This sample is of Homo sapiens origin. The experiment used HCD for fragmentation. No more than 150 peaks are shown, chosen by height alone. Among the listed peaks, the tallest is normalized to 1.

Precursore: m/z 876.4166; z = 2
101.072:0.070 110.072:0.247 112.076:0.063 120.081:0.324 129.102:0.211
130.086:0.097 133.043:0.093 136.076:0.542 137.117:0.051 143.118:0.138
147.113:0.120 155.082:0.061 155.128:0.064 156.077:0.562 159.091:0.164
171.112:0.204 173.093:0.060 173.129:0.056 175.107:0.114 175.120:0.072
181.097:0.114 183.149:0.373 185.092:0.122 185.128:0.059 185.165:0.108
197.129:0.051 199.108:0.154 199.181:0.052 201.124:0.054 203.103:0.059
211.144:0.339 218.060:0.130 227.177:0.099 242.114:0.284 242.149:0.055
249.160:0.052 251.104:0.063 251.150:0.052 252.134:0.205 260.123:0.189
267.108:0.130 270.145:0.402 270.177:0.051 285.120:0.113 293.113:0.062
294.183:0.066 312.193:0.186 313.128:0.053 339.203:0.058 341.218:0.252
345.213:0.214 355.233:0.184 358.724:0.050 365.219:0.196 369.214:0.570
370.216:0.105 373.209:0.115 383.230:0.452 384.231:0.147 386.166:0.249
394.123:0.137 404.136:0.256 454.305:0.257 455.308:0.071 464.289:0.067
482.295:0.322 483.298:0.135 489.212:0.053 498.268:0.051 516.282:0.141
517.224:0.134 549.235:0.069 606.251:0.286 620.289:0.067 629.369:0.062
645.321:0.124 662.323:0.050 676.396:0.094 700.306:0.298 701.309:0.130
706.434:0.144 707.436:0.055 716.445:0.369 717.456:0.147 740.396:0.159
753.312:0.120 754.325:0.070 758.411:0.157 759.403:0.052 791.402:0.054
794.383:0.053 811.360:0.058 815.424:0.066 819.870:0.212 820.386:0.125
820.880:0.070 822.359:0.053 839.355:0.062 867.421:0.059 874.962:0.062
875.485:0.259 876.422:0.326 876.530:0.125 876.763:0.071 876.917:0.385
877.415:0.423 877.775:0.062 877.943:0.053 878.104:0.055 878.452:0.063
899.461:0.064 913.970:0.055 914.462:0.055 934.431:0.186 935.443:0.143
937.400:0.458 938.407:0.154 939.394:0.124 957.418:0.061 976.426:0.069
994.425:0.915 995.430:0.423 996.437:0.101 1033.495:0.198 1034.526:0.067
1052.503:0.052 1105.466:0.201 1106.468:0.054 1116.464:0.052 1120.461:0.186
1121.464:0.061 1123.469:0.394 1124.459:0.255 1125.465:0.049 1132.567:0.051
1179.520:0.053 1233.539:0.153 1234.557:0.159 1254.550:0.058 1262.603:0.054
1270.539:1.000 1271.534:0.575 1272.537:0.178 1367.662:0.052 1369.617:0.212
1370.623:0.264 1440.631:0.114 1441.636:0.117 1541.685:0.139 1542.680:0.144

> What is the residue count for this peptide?
A total of 16 residues.

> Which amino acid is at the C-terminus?
The residue is histidine (H).

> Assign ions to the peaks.
156.077 (y1) | 285.120 (y2) | 386.166 (y3) | 549.235 (y4) | 606.251 (y5) | 753.312 (y6) | 937.400 (y8) | 994.425 (y9) | 1123.469 (y10) | 1270.539 (y11) | 1369.617 (y12) | 1440.631 (y13) | 1541.685 (y14) | 819.870 (y15++) | 211.144 (b2) | 312.193 (b3) | 383.230 (b4) | 482.295 (b5) | 629.369 (b6) | 758.411 (b7) | 815.424 (b8) | 267.108 (y2-H2O) | 976.426 (y9-H2O) | 1105.466 (y10-H2O) | 294.183 (b3-H2O) | 365.219 (b4-H2O) | 464.289 (b5-H2O) | 740.396 (b7-H2O) | 183.149 (a2) | 355.233 (a4) | 454.305 (a5) | 867.421 (p-H2O++) | 876.422 (p++) | 143.118 (internal AV-CO) | 155.082 (internal GP) | 171.112 (internal AV) | 173.093 (internal TA) | 181.097 (internal PT-H2O) | 185.092 (internal PS) | 199.108 (internal PT) | 242.114 (internal GPS) | 252.134 (internal PTA-H2O) | 270.145 (internal PTA) | 369.214 (internal PTAV) | 516.282 (internal PTAVF) | 645.321 (internal PTAVFE) | 110.072 (immonium H) | 120.081 (immonium F) | 136.076 (immonium Y) | 370.216 (internal PTAV 13C) | 384.231 (b4 13C) | 455.308 (a5 13C) | 483.298 (b5 13C) | 876.917 (p++ 13C) | 877.415 (p++ 13C2) | 938.407 (y8 13C) | 995.430 (y9 13C) | 996.437 (y9 13C2) | 1106.468 (y10-H2O 13C) | 1271.534 (y11 13C) | 1272.537 (y11 13C2) | 1370.623 (y12 13C) | 1441.636 (y13 13C) | 1542.680 (y14 13C)

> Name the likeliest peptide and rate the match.
LPTAVFEGPSFGYTEH [very high, 99%]

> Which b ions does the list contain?
b2, b3, b4, b5, b6, b7 and b8.

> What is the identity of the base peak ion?
m/z 1270.539 is identified as y11, representing the last 11 residues (FEGPSFGYTEH), charge 1+.